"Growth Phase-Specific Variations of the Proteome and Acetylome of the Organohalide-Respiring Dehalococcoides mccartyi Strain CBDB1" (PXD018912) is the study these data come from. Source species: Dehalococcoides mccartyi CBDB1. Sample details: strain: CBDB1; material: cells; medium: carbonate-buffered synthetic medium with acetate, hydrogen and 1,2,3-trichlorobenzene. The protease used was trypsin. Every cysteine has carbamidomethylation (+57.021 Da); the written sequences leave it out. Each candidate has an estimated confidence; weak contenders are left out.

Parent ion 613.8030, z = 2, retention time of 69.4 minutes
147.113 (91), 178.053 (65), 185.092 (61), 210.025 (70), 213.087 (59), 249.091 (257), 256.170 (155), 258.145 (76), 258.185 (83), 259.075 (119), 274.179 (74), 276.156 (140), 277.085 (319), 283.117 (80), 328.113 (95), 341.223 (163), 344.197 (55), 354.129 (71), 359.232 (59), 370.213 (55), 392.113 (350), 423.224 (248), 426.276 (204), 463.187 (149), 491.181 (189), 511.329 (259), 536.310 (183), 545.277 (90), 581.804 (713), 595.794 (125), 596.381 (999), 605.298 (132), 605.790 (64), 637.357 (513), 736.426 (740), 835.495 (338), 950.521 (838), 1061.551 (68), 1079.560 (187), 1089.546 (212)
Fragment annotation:
  147.113 y1
  213.087 b2-CH4SO
  249.091 a2
  258.145 y2-H2O
  259.075 b2-H2O
  276.156 y2
  277.085 b2
  328.113 b3-CH4SO
  392.113 b3
  423.224 y3
  463.187 a4
  491.181 b4
  536.310 y4
  581.804 prec-CH4SO(2+)
  637.357 y5
  736.426 y6
  835.495 y7
  950.521 y8
  1061.551 y9-H2O
  1079.560 y9
Peptide: M[+15.9949]EDVVTLFEK (high, 99%)
Molecular formula: C54H87N11O19S
Mass error: +1.1 ppm
Matched intensity: 65%
Protein: Orotate phosphoribosyltransferase (pyrE, A0A916NZ66)
Position in protein: 1-10
Protein's organism: Dehalococcoides mccartyi
Observed mass: 1225.591 Da